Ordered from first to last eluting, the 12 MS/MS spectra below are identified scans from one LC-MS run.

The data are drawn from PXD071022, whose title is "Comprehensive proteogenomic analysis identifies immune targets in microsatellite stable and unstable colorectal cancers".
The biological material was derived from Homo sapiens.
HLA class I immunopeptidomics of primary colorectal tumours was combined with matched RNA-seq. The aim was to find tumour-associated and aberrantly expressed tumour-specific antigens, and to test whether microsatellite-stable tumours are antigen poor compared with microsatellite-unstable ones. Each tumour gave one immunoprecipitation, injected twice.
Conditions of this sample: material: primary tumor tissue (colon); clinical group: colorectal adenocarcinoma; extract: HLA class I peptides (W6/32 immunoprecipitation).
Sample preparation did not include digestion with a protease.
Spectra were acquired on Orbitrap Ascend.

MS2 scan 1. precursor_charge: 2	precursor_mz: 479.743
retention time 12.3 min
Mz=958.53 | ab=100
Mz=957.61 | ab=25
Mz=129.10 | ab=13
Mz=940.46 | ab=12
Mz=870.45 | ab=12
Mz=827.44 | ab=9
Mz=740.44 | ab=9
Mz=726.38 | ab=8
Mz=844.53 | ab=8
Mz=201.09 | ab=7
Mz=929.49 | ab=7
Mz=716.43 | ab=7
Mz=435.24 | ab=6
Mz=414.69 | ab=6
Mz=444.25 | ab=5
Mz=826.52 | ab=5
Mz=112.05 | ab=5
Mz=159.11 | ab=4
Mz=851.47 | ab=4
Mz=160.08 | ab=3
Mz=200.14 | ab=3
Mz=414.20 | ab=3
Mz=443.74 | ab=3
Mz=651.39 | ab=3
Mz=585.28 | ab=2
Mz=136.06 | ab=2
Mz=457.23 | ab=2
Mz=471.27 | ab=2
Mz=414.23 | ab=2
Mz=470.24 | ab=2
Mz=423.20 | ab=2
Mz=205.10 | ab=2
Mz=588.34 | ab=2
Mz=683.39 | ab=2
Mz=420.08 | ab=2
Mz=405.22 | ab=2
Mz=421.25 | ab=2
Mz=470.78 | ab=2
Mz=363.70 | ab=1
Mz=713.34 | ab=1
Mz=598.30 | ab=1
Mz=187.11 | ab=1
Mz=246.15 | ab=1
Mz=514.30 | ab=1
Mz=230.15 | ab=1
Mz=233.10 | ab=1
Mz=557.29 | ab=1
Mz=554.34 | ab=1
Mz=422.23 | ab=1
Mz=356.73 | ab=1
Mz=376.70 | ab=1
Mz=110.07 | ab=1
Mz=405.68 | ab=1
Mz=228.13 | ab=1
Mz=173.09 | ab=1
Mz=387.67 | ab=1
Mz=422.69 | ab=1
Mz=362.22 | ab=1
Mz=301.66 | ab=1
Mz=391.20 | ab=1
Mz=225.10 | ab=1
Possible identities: {"MTKSHQNL": 0.90}
PTMs: none | Share of listed intensity explained: 13% | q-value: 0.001
What each peak is:
mz,ion
110.07,imm H
205.10,a2
228.13,y2-H2O
233.10,b2
246.15,y2
363.70,y6²⁺
405.22,y7-H2O²⁺
405.68,b7-NH3²⁺
414.20,b7²⁺
414.23,y7²⁺
557.29,a5
585.28,b5
598.30,y5
713.34,b6
726.38,y6
827.44,y7

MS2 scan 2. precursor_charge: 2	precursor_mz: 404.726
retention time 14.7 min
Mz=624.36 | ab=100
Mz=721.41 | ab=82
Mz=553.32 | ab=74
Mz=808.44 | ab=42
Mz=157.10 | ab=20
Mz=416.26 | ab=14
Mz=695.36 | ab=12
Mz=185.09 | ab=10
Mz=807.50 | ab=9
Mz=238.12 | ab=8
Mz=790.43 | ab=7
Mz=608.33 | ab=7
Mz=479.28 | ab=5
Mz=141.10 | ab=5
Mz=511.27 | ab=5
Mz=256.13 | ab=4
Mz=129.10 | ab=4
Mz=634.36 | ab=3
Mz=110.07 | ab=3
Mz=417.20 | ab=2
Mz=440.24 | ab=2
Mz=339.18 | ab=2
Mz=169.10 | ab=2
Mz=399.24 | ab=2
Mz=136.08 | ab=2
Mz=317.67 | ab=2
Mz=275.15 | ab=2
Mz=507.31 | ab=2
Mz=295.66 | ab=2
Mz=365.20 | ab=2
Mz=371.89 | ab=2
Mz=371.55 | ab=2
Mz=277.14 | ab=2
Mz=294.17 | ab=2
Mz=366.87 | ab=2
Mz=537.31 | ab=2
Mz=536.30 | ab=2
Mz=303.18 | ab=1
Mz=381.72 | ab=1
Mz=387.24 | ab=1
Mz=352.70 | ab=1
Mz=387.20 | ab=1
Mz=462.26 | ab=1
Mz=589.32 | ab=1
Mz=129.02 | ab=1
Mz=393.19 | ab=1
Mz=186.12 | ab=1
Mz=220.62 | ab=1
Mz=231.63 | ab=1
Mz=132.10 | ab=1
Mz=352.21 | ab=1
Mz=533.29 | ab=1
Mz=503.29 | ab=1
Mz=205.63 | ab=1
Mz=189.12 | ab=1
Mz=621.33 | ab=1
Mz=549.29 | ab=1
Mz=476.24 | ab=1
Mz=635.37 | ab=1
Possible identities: {"SPAHRAGL": 0.99}
PTMs: none | Share of listed intensity explained: 81% | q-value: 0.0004
What each peak is:
mz,ion
110.07,imm H
132.10,y1
141.10,internal-PA-CO
157.10,a2
169.10,internal-PA
185.09,b2
189.12,y2
238.12,b3-H2O
256.13,b3
275.15,b5²⁺
294.17,internal-HR
339.18,b7²⁺
352.70,y7-NH3²⁺
365.20,internal-AHR
393.19,b4
399.24,y4-NH3
416.26,y4
462.26,internal-PAHR
533.29,internal-PAHRA
536.30,y5-NH3
549.29,b5
553.32,y5
624.36,y6
721.41,y7
808.44,p

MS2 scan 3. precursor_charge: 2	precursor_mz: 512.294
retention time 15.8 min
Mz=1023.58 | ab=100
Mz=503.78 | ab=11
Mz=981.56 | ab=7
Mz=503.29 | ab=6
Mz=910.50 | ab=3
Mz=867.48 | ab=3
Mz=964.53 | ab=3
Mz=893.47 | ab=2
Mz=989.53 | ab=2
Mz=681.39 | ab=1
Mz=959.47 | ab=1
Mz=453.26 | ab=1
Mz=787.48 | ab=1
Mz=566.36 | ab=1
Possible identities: {"RPRRDGPGL": 0.90}
PTMs: none | Share of listed intensity explained: 86% | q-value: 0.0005
What each peak is:
mz,ion
503.29,p-H2O²⁺
503.78,p-NH3²⁺
566.36,b4
681.39,b5
867.48,y8
1023.58,p

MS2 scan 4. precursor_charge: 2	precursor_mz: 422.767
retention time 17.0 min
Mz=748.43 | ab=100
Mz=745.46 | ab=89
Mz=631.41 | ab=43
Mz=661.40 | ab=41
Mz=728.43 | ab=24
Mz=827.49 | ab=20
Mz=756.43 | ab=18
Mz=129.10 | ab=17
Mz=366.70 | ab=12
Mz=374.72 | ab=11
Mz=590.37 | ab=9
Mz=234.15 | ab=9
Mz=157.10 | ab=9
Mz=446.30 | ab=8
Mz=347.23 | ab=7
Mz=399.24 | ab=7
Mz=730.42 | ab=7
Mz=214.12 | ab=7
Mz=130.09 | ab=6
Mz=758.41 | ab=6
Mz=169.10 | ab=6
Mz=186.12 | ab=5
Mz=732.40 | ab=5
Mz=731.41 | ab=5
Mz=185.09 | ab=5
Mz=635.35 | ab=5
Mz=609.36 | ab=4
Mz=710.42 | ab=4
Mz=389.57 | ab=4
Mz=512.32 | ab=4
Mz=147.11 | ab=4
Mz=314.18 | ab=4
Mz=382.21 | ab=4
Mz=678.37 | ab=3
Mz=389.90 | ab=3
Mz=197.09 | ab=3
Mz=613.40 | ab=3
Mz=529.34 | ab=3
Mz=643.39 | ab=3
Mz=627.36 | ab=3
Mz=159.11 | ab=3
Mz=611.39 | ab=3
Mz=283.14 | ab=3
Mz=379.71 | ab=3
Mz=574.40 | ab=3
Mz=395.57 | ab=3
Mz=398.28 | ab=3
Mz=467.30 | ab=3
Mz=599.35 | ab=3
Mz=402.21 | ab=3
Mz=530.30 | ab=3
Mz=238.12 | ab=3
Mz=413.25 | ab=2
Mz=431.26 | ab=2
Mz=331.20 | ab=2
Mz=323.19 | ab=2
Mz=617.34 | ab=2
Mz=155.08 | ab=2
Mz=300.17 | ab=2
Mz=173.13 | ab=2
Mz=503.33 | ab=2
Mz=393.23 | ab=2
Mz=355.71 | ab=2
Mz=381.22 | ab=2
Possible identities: {"VNGKVLSK": 0.99}
PTMs: none | Share of listed intensity explained: 42% | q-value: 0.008
What each peak is:
mz,ion
129.10,y1-H2O
130.09,y1-NH3
147.11,y1
186.12,a2
197.09,b2-NH3
214.12,b2
234.15,y2
300.17,internal-NGK
347.23,y3
381.22,b4-H2O
382.21,b4-NH3
398.28,internal-GKVL
399.24,b4
446.30,y4
574.40,y5
611.39,b6
613.40,y6-H2O
631.41,y6
728.43,y7-NH3
745.46,y7
Likely also present: PSASRKSL, 2+, precursor 423.25. Ions: b2 185.09, y4 503.33, y5 590.37, b6 627.36, y6 661.40, y7 748.43

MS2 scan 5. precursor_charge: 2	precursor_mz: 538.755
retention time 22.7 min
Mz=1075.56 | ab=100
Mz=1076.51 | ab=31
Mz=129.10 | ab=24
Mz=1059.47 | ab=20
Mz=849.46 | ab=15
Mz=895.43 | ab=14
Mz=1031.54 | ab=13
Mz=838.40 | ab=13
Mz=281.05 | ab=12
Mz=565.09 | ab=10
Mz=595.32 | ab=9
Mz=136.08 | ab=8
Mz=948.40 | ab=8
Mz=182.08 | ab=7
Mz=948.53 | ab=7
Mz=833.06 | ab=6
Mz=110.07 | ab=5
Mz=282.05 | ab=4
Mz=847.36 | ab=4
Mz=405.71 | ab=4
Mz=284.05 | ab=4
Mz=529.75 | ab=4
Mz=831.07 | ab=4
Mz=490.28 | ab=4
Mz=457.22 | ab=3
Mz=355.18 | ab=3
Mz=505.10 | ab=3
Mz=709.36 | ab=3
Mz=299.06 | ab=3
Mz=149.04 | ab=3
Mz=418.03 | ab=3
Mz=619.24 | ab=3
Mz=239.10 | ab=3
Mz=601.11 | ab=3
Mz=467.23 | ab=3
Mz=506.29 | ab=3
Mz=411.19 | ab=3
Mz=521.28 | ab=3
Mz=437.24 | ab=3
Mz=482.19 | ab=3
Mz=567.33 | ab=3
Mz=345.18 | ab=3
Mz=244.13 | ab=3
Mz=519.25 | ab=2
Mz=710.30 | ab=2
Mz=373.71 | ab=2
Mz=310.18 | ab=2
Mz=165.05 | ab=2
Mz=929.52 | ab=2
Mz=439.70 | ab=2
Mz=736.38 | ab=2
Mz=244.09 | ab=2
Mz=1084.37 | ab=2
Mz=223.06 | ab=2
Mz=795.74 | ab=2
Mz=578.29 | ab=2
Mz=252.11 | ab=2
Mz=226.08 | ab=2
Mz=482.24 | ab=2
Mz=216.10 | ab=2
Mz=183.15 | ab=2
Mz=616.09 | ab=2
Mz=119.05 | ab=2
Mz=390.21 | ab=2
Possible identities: {"KTDLHNEGY": 0.99}
PTMs: none | Share of listed intensity explained: 24% | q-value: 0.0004
What each peak is:
mz,ion
110.07,imm H
136.08,imm Y
182.08,y1
239.10,y2
345.18,b3
355.18,b6²⁺
411.19,b7-NH3²⁺
439.70,b8-NH3²⁺
467.23,internal-TDLH
482.19,y4
529.75,p-H2O²⁺
567.33,a5
578.29,b5-NH3
595.32,b5
619.24,y5
709.36,b6
838.40,b7
847.36,y7
895.43,b8
948.40,y8

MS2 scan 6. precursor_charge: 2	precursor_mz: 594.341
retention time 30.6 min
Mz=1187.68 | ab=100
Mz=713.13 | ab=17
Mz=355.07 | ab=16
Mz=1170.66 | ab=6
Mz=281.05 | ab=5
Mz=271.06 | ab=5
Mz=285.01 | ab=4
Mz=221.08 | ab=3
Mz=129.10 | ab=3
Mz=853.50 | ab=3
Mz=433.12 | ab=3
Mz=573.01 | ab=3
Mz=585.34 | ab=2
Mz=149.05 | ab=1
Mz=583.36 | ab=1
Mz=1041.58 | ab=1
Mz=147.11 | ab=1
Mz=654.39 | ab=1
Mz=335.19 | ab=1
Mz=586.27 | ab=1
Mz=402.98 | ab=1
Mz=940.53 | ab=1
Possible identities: {"RLLEAAAQSTK": 0.90}
PTMs: none | Share of listed intensity explained: 64% | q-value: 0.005
What each peak is:
mz,ion
129.10,y1-H2O
147.11,y1
335.19,y3
583.36,b5
585.34,p-H2O²⁺
654.39,b6
853.50,b8
940.53,b9
1041.58,b10
1187.68,p

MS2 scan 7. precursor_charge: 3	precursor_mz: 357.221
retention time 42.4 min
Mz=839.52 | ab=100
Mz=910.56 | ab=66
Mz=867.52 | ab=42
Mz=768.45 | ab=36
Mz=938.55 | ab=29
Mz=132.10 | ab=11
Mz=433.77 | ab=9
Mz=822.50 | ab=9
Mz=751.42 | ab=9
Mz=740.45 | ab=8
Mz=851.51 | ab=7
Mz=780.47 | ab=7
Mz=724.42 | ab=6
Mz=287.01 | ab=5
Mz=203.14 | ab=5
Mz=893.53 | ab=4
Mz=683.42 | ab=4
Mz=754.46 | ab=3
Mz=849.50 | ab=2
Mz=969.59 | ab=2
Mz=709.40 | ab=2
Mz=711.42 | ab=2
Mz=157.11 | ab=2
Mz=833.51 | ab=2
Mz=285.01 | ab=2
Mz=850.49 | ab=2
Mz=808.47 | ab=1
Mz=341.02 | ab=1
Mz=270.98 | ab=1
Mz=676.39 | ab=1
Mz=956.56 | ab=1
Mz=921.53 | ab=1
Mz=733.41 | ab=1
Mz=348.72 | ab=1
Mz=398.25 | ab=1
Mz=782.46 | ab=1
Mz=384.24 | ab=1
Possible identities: {"RPLRSTGVAL": 0.90}
PTMs: none | Share of listed intensity explained: 80% | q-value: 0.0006
What each peak is:
mz,ion
132.10,y1
203.14,y2
740.45,a7
751.42,b7-NH3
768.45,b7
839.52,a8
849.50,b8-H2O
850.49,b8-NH3
867.52,b8
910.56,a9
921.53,b9-NH3
938.55,b9

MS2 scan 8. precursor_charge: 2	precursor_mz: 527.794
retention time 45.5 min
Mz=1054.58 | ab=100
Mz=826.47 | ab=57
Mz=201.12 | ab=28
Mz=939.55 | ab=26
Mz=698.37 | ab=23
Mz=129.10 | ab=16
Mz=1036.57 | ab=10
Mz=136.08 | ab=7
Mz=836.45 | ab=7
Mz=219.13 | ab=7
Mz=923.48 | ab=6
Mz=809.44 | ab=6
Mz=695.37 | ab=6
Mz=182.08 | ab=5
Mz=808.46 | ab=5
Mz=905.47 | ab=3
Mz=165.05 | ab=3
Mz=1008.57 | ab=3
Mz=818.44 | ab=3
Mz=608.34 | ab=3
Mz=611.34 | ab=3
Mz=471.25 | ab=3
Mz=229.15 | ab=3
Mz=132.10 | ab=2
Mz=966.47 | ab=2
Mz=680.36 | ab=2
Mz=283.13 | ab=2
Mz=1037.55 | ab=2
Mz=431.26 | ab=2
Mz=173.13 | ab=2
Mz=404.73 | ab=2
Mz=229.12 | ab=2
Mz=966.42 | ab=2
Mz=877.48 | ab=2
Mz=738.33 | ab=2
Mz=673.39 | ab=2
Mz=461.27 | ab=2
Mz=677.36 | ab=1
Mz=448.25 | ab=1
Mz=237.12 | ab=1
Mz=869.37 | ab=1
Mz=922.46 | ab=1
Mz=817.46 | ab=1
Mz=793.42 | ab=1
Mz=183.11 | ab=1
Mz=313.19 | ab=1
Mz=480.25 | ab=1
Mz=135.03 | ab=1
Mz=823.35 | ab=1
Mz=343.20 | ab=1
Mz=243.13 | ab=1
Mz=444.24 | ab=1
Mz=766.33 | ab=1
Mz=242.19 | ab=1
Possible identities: {"DIKSKTYSL": 0.99}
PTMs: none | Share of listed intensity explained: 78% | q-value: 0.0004
What each peak is:
mz,ion
132.10,y1
136.08,imm Y
201.12,a2
219.13,y2
229.12,b2
242.19,internal-IK
404.73,y7-H2O²⁺
444.24,b4
461.27,y8-H2O²⁺
480.25,internal-SKTY
611.34,y5
673.39,b6
680.36,y6-H2O
698.37,y6
808.46,y7-H2O
809.44,y7-NH3
818.44,b7-H2O
826.47,y7
836.45,b7
905.47,b8-H2O
923.48,b8
939.55,y8
1054.58,p

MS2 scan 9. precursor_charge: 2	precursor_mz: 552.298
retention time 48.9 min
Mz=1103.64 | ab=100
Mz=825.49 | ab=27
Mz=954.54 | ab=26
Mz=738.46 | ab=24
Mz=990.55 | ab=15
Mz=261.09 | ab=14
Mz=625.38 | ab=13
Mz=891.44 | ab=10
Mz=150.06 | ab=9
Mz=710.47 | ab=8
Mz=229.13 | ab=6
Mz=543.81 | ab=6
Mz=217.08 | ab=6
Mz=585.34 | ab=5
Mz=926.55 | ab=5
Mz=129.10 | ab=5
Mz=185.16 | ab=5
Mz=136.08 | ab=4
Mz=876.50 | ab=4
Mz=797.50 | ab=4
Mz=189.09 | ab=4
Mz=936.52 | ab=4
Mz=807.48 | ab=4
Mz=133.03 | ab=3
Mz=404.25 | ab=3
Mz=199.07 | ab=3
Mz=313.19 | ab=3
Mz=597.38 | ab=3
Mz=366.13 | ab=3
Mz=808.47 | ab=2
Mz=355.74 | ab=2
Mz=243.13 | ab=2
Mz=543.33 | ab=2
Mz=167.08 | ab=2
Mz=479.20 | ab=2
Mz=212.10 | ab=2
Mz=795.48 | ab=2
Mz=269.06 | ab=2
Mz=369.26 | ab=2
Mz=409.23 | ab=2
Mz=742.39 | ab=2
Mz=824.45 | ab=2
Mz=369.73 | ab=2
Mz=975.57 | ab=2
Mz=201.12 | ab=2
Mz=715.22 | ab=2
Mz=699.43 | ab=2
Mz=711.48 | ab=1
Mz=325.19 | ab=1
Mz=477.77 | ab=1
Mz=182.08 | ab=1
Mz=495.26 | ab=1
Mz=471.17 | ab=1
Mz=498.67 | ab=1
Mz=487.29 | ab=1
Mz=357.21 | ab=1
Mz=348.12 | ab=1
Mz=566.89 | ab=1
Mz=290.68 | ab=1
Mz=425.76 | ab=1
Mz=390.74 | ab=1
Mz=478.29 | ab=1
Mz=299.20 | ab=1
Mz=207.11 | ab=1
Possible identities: {"LVRQQLSEM": 0.99}
PTMs: none | Share of listed intensity explained: 45% | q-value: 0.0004
What each peak is:
mz,ion
150.06,y1
185.16,a2
261.09,y2-H2O
313.19,b5²⁺
348.12,y3-H2O
366.13,y3
369.26,b3
369.73,b6²⁺
404.25,b7-H2O²⁺
477.77,b8²⁺
597.38,a5
625.38,b5
710.47,a6
738.46,b6
797.50,a7
807.48,b7-H2O
808.47,b7-NH3
825.49,b7
891.44,y7
926.55,a8
936.52,b8-H2O
954.54,b8

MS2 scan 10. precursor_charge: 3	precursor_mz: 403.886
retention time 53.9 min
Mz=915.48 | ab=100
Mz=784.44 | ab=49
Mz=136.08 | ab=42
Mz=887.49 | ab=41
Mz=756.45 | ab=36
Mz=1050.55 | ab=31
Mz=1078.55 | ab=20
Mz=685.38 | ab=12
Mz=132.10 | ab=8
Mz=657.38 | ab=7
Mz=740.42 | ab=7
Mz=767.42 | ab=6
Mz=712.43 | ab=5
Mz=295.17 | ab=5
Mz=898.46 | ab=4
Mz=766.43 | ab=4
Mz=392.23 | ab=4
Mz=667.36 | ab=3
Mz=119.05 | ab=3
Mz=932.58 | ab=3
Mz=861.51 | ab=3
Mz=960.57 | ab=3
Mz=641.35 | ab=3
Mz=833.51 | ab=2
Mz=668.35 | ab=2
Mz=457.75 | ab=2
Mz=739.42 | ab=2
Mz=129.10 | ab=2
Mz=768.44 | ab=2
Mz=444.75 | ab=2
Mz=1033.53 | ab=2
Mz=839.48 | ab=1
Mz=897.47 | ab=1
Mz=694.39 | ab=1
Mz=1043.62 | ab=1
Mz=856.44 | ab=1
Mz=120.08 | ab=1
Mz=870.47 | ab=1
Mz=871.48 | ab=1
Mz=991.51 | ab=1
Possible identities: {"RPRSSTVMYI": 0.90}
PTMs: none | Share of listed intensity explained: 88% | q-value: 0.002
What each peak is:
mz,ion
132.10,y1
136.08,imm Y
295.17,y2
657.38,a6
667.36,b6-H2O
668.35,b6-NH3
685.38,b6
756.45,a7
766.43,b7-H2O
767.42,b7-NH3
784.44,b7
887.49,a8
897.47,b8-H2O
898.46,b8-NH3
915.48,b8
1050.55,a9
1078.55,b9

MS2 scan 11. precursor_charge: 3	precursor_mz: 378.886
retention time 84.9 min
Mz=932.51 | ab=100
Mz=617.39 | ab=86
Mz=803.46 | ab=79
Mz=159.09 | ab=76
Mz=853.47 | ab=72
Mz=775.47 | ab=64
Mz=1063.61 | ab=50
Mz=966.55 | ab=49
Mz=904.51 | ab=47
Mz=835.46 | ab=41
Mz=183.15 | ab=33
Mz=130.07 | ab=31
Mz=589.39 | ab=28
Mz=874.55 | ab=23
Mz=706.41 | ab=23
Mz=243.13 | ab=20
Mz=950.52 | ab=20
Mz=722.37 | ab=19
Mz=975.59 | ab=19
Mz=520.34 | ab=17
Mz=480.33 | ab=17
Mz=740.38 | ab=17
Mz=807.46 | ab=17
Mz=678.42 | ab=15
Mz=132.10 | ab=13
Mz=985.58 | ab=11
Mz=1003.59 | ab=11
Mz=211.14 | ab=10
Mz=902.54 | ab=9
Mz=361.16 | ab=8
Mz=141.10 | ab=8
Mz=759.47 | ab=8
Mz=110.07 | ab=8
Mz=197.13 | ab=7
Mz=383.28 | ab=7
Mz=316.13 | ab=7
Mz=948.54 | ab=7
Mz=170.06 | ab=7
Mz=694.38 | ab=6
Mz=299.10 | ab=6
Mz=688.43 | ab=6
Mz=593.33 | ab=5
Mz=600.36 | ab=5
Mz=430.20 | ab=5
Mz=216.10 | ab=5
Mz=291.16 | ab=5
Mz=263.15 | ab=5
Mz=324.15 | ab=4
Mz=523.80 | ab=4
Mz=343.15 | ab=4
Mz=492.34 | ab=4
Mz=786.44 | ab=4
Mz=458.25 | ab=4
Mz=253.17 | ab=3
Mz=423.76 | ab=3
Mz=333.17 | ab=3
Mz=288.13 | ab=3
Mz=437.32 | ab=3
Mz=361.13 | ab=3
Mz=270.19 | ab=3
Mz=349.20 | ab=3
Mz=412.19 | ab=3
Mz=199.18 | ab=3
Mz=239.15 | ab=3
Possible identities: {"APLLRHWEL": 0.99}
PTMs: none | Share of listed intensity explained: 44% | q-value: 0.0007
What each peak is:
mz,ion
110.07,imm H
132.10,y1
141.10,a2
159.09,imm W
243.13,y2-H2O
383.28,internal-LLR
480.33,internal-PLLR
520.34,internal-LLRH
593.33,internal-LRHW
617.39,internal-PLLRH
688.43,b6
722.37,y5-H2O
740.38,y5
835.46,y6-H2O
853.47,y6
948.54,y7-H2O
966.55,y7
1063.61,y8

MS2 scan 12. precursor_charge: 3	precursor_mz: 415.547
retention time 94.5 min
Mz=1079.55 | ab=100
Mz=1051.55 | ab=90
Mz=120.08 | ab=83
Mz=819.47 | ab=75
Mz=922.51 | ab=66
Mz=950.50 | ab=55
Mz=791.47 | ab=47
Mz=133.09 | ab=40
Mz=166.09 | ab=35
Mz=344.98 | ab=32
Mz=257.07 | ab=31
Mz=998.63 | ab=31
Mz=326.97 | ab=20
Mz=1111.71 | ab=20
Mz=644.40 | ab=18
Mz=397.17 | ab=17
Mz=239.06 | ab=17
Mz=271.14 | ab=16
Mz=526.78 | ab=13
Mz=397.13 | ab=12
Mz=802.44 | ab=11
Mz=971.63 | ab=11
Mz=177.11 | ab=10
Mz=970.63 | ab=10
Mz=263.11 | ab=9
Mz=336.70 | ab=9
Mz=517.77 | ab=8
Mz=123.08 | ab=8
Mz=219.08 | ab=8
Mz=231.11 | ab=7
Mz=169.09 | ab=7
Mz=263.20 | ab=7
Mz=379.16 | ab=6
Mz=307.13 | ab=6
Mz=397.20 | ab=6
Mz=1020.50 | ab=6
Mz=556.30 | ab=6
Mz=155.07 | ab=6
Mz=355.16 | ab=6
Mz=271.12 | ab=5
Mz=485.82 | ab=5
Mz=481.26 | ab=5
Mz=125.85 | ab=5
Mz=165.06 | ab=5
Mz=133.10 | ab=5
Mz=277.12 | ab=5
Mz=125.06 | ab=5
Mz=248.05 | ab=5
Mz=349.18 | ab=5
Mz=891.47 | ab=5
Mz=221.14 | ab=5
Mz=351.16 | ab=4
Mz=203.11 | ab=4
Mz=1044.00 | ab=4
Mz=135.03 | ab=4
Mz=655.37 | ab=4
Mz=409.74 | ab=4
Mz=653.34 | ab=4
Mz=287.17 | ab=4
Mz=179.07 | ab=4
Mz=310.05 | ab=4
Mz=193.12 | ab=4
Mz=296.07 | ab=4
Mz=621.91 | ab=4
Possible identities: {"RPRYVFMEF": 0.99}
PTMs: none | Share of listed intensity explained: 55% | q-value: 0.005
What each peak is:
mz,ion
120.08,imm F
166.09,y1
277.12,y2-H2O
287.17,b4²⁺
336.70,b5²⁺
556.30,b4-NH3
655.37,b5-NH3
791.47,a6
802.44,b6-NH3
819.47,b6
922.51,a7
950.50,b7
1051.55,a8
1079.55,b8